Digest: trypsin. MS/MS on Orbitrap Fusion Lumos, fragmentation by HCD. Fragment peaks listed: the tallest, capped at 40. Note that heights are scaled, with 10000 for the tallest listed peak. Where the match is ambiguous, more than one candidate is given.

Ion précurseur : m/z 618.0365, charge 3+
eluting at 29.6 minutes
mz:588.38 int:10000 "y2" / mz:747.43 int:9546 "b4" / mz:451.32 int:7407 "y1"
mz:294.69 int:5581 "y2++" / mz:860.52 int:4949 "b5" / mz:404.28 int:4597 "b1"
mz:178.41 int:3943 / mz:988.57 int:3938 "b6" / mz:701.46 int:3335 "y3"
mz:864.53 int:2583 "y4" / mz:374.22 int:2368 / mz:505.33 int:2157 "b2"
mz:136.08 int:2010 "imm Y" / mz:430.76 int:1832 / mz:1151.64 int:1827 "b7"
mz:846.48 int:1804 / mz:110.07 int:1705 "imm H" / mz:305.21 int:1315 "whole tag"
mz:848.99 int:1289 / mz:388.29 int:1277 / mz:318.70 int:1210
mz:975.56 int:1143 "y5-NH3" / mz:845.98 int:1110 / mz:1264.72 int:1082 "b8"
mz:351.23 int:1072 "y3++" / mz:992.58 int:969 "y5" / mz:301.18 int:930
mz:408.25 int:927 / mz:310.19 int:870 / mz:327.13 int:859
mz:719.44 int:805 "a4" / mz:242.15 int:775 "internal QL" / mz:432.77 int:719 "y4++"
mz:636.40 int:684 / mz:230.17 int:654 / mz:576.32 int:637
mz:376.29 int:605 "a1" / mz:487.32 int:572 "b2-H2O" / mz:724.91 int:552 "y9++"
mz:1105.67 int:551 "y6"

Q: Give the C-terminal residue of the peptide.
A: K = lysine.

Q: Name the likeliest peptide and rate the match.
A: [TMTpro]-VTNQLQYLHK[TMTpro]
Match confidence: high, 99%

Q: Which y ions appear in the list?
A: y1, y2, y3, y4, y5, y6 and y9.

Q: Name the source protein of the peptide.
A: Bromodomain-containing protein 2 (BRD2, P25440), residues 75 to 84.